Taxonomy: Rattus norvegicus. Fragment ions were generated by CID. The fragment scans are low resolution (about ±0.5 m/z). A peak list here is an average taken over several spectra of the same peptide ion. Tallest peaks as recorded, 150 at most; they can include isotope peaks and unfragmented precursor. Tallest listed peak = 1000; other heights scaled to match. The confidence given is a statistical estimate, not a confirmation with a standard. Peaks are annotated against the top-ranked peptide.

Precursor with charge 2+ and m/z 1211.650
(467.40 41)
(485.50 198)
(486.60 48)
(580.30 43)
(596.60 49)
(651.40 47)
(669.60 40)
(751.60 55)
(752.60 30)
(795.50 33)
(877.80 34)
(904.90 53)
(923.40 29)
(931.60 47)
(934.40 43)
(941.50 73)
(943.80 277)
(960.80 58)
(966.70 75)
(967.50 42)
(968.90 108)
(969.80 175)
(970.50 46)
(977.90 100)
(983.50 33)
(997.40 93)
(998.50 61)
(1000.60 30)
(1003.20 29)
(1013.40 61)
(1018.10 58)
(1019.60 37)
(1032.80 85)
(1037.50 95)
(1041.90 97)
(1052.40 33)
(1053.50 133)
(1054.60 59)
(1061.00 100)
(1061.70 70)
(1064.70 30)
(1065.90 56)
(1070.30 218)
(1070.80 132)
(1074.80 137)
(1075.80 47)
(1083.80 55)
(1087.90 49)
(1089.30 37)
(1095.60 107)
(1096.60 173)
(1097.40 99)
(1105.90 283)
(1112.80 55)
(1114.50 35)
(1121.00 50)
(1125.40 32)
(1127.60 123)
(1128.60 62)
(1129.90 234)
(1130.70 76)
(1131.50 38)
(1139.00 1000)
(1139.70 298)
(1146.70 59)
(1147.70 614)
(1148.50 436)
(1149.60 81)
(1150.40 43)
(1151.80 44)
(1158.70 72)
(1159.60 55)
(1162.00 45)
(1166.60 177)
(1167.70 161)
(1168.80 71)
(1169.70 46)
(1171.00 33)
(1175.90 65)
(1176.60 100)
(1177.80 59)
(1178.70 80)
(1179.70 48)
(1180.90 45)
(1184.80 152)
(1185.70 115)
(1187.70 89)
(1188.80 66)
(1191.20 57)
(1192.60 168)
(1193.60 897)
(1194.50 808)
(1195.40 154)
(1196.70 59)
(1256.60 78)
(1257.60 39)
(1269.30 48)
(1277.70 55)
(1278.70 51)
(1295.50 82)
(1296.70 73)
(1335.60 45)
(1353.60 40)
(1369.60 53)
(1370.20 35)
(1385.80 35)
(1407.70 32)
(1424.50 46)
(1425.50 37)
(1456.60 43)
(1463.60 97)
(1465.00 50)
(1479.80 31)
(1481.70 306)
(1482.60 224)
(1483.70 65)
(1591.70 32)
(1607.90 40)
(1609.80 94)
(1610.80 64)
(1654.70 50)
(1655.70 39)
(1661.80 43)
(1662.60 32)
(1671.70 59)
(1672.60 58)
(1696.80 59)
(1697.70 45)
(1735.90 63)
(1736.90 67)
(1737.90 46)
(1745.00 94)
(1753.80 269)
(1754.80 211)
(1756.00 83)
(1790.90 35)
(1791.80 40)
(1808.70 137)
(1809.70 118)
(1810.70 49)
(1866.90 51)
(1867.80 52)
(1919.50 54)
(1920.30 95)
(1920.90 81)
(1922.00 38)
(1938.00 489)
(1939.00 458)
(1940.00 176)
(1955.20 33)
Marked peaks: 485.50: y4, 751.60: y6, 1053.50: y9, 1166.60: y10, 1295.50: y11, 1481.70: y13, 1609.80: y14, 1696.80: y15, 1753.80: y16, 1866.90: y17, 1041.90: y20 2+, 1070.30: y21 2+, 1105.90: y22 2+, 941.50: b11, 1127.60: b13, 1256.60: b14, 1369.60: b15, 1456.60: b16, 1671.70: b18, 1808.70: b19, 1938.00: b20, 1074.80: b22 2+, 1139.00: b23 2+, 1277.70: y11-H2O, 1407.70: y12-NH3, 1591.70: y14-H2O, 1735.90: y16-H2O, 651.40: b8-H2O, 795.50: b10-H2O, 923.40: b11-H2O, 1654.70: b18-NH3, 1790.90: b19-H2O, 1920.90: b20-NH3, 486.60: y4 isotope, 752.60: y6 isotope, 1054.60: y9 isotope, 1128.60: b13 isotope, 1167.70: y10 isotope, 1257.60: b14 isotope, 1296.70: y11 isotope, 1482.60: y13 isotope, 1610.80: y14 isotope, 1655.70: b18-NH3 isotope, 1672.60: b18 isotope, 1697.70: y15 isotope, 1754.80: y16 isotope, 1809.70: b19 isotope, 1867.80: y17 isotope, 1922.00: b20-NH3 isotope, 1939.00: b20 isotope
Peptide call: VLAGGASIGSKGEELSSQHEPLKK (prob. 0.99)
PTMs: none
Molecular formula: C104H176N30O36
Calculated monoisotopic mass: 2421.2864 Da
Protein's organism: Rattus norvegicus
Stretches of unproven order: V1-L2, G5-S7, G12-E13, S17-Q18, P21-L22